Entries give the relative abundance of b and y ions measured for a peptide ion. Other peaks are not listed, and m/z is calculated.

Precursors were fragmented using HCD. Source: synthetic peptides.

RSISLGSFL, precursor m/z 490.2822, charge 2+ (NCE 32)
132.1019	37	y_1
244.1404	2	b_2
279.1703	34	y_2
307.6847	2	b_6^2+
351.2007	2	b_7^2+
357.2245	4	b_3
444.2565	16	b_4
557.3406	17	b_5
614.3621	35	b_6
701.3940	100	b_7
848.4625	50	b_8

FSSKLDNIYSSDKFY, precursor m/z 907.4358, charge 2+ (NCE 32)
182.0812	26	y_1
235.1077	40	b_2
322.1397	6	b_3
329.1496	100	y_2
450.2347	45	b_4
453.2400	7	b_8^2+
457.2445	80	y_3
534.7717	6	b_9^2+
563.3188	82	b_5
572.2715	28	y_4
578.2877	6	b_10^2+
659.3035	28	y_5
678.3457	76	b_6
743.3646	21	b_13^2+
746.3356	66	y_6
746.8696	16	y_12^2+
790.3856	24	y_13^2+
792.3887	50	b_7
816.8989	45	b_14^2+
833.9016	17	y_14^2+
905.4727	95	b_8
909.3989	61	y_7
1022.4829	16	y_8
1068.5360	42	b_9
1136.5259	25	y_9
1155.5681	22	b_10
1242.6001	11	b_11
1251.5529	47	y_10
1357.6271	52	b_12
1364.6368	33	y_11
1485.7220	15	b_13
1492.7318	9	y_12

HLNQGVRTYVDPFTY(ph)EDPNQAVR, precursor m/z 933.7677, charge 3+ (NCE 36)
175.1190	9	y_1
251.1503	31	b_2
274.1874	2	y_2
345.2245	3	y_3
365.1932	2	b_3
403.2250	1	b_7^2+
453.7488	2	b_8^2+
473.2831	4	y_4
493.2518	2	b_4
535.2805	4	b_9^2+
550.2732	2	b_5
584.8147	3	b_10^2+
587.3260	2	y_5
642.3282	22	b_11^2+
649.3416	2	b_6
684.3787	100	y_6
690.8546	2	b_12^2+
758.8270	2	y_12^2+
764.3888	2	b_13^2+
799.4057	7	y_7
805.4427	1	b_7
928.4483	6	y_8
1069.5537	2	b_9
1168.6222	2	b_10
1171.4779	4	y_9
1272.5256	5	y_10
1275.0764	1	y_21^2+
1283.6492	15	b_11
1331.6185	1	y_22^2+
1516.6469	8	y_12

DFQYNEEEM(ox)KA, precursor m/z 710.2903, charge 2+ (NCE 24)
218.1499	26	y_2
263.1026	41	b_2
365.1853	22	y_3
391.1612	64	b_3
433.6816	1	y_7^2+
494.2279	19	y_4
515.2133	3	y_8^2+
554.2245	18	b_4
579.2426	55	y_9^2+
623.2705	30	y_5
652.7768	8	y_10^2+
665.7664	3	b_10^2+
668.2675	5	b_5
752.3131	24	y_6
797.3101	9	b_6
866.3560	66	y_7
926.3527	5	b_7
1029.4193	100	y_8
1055.3953	4	b_8
1157.4779	22	y_9
1202.4307	4	b_9